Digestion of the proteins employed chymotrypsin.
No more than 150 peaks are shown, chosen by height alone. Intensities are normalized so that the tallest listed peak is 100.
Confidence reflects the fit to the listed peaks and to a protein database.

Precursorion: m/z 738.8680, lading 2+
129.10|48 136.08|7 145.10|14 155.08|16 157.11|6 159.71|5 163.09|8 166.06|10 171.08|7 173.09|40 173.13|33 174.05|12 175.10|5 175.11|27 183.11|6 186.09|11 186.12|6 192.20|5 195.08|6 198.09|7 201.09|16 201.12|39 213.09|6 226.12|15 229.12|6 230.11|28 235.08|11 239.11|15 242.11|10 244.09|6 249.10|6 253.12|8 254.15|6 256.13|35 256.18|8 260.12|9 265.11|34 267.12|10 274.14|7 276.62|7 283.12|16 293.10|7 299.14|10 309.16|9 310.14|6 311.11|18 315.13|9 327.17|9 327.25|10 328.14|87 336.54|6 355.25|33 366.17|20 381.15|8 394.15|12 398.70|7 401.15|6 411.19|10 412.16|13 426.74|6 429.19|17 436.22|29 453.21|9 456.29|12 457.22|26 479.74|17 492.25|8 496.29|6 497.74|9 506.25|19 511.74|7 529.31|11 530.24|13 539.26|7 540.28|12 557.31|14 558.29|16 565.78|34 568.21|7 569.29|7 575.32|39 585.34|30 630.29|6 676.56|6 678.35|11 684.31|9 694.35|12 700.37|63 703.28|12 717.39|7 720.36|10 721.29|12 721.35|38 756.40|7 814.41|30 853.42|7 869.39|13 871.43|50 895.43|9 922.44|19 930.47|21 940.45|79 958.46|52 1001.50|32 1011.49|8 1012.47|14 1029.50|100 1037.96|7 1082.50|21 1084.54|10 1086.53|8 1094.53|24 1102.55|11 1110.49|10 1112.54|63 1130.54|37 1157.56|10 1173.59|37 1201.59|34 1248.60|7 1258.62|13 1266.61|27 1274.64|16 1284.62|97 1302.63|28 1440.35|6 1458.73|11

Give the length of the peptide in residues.
Number of residues: 15.

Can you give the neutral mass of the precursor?
Take the m/z, subtract 1.00728, multiply what remains by 2, and you get 1475.721 Da.

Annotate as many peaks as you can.
y(2) +VG at 175.11; b(2) +RV at 256.18; b(3) +V at 355.25; b(4) +T at 456.29; b(5) +E at 585.34; b(6) +D at 700.37; b(7) +N at 814.41; b(8) +G at 871.43; b(8)^2+ at 436.22; b(9) +S at 958.46; b(9)^2+ at 479.74; b(10) +A at 1029.50; b(11) +T at 1130.54; b(11)^2+ at 565.78; b(12) +A at 1201.59; b(13) +T at 1302.63; b(7)-H2O^2+ at 398.70; b(8)-H2O at 853.42; b(9)-H2O at 940.45; b(10)-H2O at 1011.49; b(10)-NH3 at 1012.47; b(10)-H2O^2+ at 506.25; b(11)-H2O at 1112.54; b(13)-H2O at 1284.62; a(3) at 327.25; a(9) at 930.47; a(10) at 1001.50; a(11) at 1102.55; a(12) at 1173.59; a(13) at 1274.64; int. AT-CO at 145.10; int. AT-H2O at 155.08; int. AT at 173.09; int. VT-CO at 173.13; int. VT-H2O at 183.11; int. VT at 201.12; int. SAT-H2O at 242.11; int. TAT-H2O at 256.13; int. SAT at 260.12; int. TAT at 274.14

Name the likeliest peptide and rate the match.
1. RVVTEDNGSATATVG [very strong]